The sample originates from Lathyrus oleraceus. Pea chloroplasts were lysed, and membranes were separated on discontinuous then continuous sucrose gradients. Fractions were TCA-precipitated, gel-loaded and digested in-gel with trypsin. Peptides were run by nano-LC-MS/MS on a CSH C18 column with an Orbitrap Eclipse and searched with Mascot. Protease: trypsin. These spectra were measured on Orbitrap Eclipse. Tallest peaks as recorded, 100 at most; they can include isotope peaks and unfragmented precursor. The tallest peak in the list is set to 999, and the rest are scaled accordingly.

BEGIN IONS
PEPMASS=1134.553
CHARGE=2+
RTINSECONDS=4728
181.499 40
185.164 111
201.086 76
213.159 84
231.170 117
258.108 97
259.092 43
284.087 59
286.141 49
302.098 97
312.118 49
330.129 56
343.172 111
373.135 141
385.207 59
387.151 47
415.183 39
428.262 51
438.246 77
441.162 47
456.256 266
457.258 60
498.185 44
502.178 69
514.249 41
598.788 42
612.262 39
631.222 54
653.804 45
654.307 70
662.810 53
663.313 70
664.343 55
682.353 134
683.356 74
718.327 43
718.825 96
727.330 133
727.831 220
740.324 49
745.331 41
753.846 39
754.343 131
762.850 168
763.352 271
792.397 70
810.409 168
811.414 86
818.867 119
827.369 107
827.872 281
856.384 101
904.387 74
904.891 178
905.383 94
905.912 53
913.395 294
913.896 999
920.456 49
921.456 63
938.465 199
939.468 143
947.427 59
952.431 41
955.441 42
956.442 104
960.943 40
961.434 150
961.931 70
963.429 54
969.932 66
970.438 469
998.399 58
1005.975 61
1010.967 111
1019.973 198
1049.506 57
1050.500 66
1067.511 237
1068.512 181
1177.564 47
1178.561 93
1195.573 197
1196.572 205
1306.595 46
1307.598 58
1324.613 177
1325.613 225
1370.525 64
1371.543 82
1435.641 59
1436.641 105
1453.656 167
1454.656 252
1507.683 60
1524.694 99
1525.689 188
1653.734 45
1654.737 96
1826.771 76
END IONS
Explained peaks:
y(2) +LV	231.170
b(3) +EGR	343.172
b(4) +L	456.256
b(6) +PE	682.353
b(7) +Q	810.409
b(8) +Q	938.465
b(9) +E	1067.511
b(10) +Q	1195.573
b(11) +E	1324.613
b(11)^2+	662.810
b(12) +E	1453.656
b(12)^2+	727.330
b(13) +A	1524.694
b(13)^2+	762.850
b(14) +E	1653.734
b(14)^2+	827.369
b(16)^2+ +GD	913.395
b(17)^2+ +L	969.932
y(2)-H2O	213.159
b(4)-H2O	438.246
b(6)-H2O	664.343
b(7)-H2O	792.397
b(8)-H2O	920.456
b(9)-H2O	1049.506
b(10)-H2O	1177.564
b(11)-H2O	1306.595
b(11)-H2O^2+	653.804
b(12)-H2O	1435.641
b(12)-NH3	1436.641
b(12)-H2O^2+	718.327
b(13)-H2O^2+	753.846
b(13)-NH3^2+	754.343
b(16)-H2O^2+	904.387
b(18)-NH3^2+	1010.967
a(4)	428.262
int(EA)	201.086
int(EQ)	258.108
int(EE)	259.092
int(EGD-H2O)	284.087
int(GDL)	286.141
int(EGD)	302.098
int(EEA-H2O)	312.118
int(EEA)	330.129
int(AEGD)	373.135
int(GDLV)	385.207
int(EQE)	387.151
int(EGDL)	415.183
int(PEQQE)	612.262
int(PEQQEQ)	740.324
b(4) iso1	457.258
b(11)-H2O^2+ iso1	654.307
b(11)^2+ iso1	663.313
b(6) iso1	683.356
b(12)^2+ iso1	727.831
b(13)^2+ iso1	763.352
b(7) iso1	811.414
b(8) iso1	939.468
b(9)-H2O iso1	1050.500
b(9) iso1	1068.512
b(10) iso1	1196.572
b(11)-H2O iso1	1307.598
b(11) iso1	1325.613
b(12) iso1	1454.656
Proposed sequence: EGRLPEQQEQEEAEGDLVLV (almost certain)
PTMs: none
Formula: C95H154N26O38
Calculated mass: 2267.0917 Da
Bonds covered: 14 of 19
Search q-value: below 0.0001
Stretches of unproven order: E1-R3, P5-E6, G15-D16, L19-V20